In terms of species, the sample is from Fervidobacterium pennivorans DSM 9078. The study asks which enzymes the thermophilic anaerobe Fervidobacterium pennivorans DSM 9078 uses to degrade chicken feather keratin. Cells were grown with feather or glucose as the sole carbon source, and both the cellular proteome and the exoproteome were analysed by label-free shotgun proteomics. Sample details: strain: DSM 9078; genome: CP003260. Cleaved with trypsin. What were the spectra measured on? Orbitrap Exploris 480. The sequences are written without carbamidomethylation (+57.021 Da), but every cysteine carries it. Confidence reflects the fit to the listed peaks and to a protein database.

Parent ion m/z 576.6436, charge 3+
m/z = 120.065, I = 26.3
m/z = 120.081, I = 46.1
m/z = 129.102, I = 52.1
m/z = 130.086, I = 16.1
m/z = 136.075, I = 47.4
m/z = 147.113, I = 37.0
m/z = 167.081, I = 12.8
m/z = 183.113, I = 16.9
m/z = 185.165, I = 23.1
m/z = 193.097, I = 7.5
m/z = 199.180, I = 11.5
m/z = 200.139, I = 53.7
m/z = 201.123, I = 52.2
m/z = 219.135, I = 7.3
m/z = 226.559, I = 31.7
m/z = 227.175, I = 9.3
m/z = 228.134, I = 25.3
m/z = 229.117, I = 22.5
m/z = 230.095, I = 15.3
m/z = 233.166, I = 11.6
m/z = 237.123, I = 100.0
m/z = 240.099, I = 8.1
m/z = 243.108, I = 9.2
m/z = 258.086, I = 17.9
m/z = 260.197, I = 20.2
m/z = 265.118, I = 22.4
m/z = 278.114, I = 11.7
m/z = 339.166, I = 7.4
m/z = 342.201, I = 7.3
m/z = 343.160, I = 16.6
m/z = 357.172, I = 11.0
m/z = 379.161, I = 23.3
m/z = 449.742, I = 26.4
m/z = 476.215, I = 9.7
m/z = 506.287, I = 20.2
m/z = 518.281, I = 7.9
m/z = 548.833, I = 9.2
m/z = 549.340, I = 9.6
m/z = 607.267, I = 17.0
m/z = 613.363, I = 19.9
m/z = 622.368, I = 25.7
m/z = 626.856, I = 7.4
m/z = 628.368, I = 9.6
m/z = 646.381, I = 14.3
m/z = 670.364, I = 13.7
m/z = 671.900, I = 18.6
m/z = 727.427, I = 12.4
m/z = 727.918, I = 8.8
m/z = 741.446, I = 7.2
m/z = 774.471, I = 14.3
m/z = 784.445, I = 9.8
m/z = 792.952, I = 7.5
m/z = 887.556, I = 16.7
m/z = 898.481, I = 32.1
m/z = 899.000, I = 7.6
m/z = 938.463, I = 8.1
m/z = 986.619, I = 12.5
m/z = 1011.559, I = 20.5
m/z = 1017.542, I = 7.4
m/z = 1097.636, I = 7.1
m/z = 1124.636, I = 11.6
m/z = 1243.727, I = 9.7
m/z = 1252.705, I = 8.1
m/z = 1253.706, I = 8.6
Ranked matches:
1. HKGYALIDILQPCVT (98%)
Modifications: only the fixed ones; Error: +0.8 ppm; Share of listed intensity explained: 27%; Backbone bonds with an ion: 8 of 14; Source protein: 2-oxoacid:acceptor oxidoreductase, beta subunit, pyruvate/2-ketoisovalerate family (Ferpe_0300, H9UA98); Position in protein: 194-208; Precursor neutral mass: 1726.909 Da; Order not fixed by the main ion series: H1-L6, I7-D8
Labelled peaks: y1 +T 120.065, y2 +V 219.135, y3 +C 379.161, y4 +P 476.215, b6 670.364, b8 +ID 898.481, b8++ 449.742, b9 +I 1011.559, b9++ 506.287, b10 +L 1124.636, b11 +Q 1252.705, b11++ 626.856, y2-H2O 201.123, LID internal 342.201, immonium Y 136.075, b11 13C 1253.706